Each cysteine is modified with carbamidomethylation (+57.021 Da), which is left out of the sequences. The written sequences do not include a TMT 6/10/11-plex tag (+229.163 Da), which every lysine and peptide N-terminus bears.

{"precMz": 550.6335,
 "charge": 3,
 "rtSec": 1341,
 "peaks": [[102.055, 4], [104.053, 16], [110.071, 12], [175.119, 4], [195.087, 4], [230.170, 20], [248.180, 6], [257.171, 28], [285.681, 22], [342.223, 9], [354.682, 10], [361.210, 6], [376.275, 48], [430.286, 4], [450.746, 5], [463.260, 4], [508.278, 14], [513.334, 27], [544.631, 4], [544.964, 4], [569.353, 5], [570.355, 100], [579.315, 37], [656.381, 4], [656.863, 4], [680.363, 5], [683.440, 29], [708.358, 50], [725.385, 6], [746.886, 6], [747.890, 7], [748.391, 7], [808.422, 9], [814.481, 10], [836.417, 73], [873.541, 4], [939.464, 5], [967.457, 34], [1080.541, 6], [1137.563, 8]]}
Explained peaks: 102.055: Imm-E; 104.053: Imm-M; 110.071: Imm-H; 195.087: int GH; 230.170: intact tag; 257.171: y2++; 285.681: y3++; 342.223: y4++; 361.210: b1; 376.275: y1; 463.260: y6-NH3++; 508.278: b2; 513.334: y2; 544.631: precursor-H2O+++; 544.964: precursor-NH3+++; 570.355: y3; 579.315: b3; 680.363: a4; 683.440: y4; 708.358: b4; 808.422: a5; 814.481: y5; 836.417: b5; 939.464: a6; 967.457: b6; 1080.541: b7; 1137.563: b8
Best match: MFAEQMIGHK
Est. probability: 99%
Monoisotopic mass: 1648.8835 Da; Bond coverage: 9 of 9; Protein match: Succinate--CoA ligase [ADP-forming] subunit beta, mitochondrial (CTHT_0005390, G0RY46); Residues: 557-566; Protein's organism: Chaetomium thermophilum; Precursor neutral mass: 1648.879 Da; Residues whose order the peaks leave open: none

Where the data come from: Sample organism: Thermochaetoides thermophila. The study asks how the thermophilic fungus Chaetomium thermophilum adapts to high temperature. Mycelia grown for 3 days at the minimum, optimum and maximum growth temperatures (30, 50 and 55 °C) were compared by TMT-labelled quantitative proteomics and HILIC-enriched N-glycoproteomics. The sample: strain: CGMCC 3.17990; material: mycelium; medium: CCM medium; time: 3 days growth; temperature: 30, 50 and 55 °C mixed in one TMT set; fraction: 15. The digestion used trypsin. Measured on Q Exactive Plus (HCD).